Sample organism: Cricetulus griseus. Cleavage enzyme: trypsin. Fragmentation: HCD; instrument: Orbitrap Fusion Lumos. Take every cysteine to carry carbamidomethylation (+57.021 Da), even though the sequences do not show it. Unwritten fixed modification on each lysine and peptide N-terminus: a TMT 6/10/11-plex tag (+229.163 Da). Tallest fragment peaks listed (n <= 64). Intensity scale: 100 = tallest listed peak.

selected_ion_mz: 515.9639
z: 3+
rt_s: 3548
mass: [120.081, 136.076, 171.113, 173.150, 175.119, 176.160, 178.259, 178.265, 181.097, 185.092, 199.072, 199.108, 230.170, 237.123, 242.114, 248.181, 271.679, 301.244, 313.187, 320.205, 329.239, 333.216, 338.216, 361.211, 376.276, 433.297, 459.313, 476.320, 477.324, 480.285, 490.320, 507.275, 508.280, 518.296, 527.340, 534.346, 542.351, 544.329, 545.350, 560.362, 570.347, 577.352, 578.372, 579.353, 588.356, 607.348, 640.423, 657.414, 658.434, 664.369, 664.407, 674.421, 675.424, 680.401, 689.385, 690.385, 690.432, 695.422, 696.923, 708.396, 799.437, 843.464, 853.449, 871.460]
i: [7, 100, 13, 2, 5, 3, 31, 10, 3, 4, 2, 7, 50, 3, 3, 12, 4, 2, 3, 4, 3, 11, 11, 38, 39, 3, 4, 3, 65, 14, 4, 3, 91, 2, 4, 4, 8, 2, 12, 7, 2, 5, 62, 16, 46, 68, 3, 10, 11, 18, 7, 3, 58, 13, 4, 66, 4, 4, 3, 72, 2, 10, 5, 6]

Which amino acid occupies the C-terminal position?
Lysine [K].

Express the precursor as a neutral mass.
A neutral mass of 1544.870 Da follows from (m/z − 1.00728) × 3.

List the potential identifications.
MFVTYPTTK (confidence 0.99)

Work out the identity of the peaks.
- imm F, 120.081
- imm Y, 136.076
- internal PT-CO, 171.113
- internal PT-H2O, 181.097
- internal PT, 199.108
- cleaved tag, 230.170
- a1, 333.216
- y4++, 338.216
- b1, 361.211
- y1, 376.276
- y2-H2O, 459.313
- y2, 477.324
- a2, 480.285
- b2, 508.280
- y3-H2O, 560.362
- y3, 578.372
- a3, 579.353
- b3, 607.348
- y4-H2O, 657.414
- y4, 675.424
- a4, 680.401
- b4-H2O, 690.385
- b4, 708.396
- a5, 843.464
- b5-H2O, 853.449
- b5, 871.460

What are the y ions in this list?
y1, y2, y3 and y4.

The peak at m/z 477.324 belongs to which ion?
It is y2 at m/z 477.324: the last 2 residues (TK), charge 1+.

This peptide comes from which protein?
Hemoglobin subunit alpha (I79_020457, G3IA41), residues 33 to 41; the same sequence is also encoded elsewhere (other genes: 1).